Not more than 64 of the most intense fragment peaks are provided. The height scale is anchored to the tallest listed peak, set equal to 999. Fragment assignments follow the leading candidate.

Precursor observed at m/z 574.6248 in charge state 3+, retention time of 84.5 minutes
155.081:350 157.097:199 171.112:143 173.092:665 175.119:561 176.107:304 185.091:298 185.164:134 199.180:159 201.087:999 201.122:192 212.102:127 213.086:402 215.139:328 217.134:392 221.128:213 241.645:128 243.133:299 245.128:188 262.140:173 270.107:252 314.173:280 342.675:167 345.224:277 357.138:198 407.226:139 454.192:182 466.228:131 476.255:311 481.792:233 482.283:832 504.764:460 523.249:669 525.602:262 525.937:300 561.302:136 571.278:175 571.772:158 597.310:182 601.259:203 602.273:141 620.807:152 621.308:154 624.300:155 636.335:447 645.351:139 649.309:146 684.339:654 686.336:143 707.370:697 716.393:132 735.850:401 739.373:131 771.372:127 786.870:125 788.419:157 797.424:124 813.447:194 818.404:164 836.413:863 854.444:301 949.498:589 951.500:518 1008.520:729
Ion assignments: 175.119 y1 +R | 345.224 y3 +GI | 482.283 y4 +H | 241.645 y4^2 | 597.310 y5 +D | 684.339 y6 +S | 342.675 y6^2 | 797.424 y7 +L | 854.444 y8 +G | 951.500 y9 +P | 476.255 y9^2 | 1008.520 y10 +G | 504.764 y10^2 | 561.302 y11^2 +I | 739.373 y15^2 | 525.602 y16^3 +P | 245.128 b2 +FP | 601.259 b6 | 771.372 b8 +IG | 217.134 a2 | 212.102 internal-GPG | 270.107 internal-GPD | 357.138 internal-SGPD | 454.192 internal-PSGPD | 525.937 y16^3 iso1
Ranked matches:
1) FPSGPDIGPGLSDHGIR, 0.99
Monoisotopic mass: 1720.8533 Da | Error: -0.4 ppm | Share of listed intensity explained: 40% | Bonds covered: 12 of 16 | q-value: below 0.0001 | Protein match: Renal dipeptidase family protein (SPO1542, Q5LT72) | Protein's organism: Ruegeria pomeroyi | Observed mass: 1720.853 Da | Residues the ladder does not order: S3-D6, G15-I16
Probable second peptide in the scan: AEIEALGGFDK (2+), giving 201.087 b2 | 262.140 y2 | 314.173 b3 | 466.228 y4 | 523.249 y5 | 636.335 y6 | 707.370 y7 | 836.413 y8 | 949.498 y9

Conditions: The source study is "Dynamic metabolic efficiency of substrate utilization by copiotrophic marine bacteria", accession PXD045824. Organisms in this study: Alteromonas macleodii and Ruegeria pomeroyi DSS-3. The sample: strain: DSS-3; material: cells; medium: acetate. Protease used: trypsin. Recorded on Orbitrap Fusion.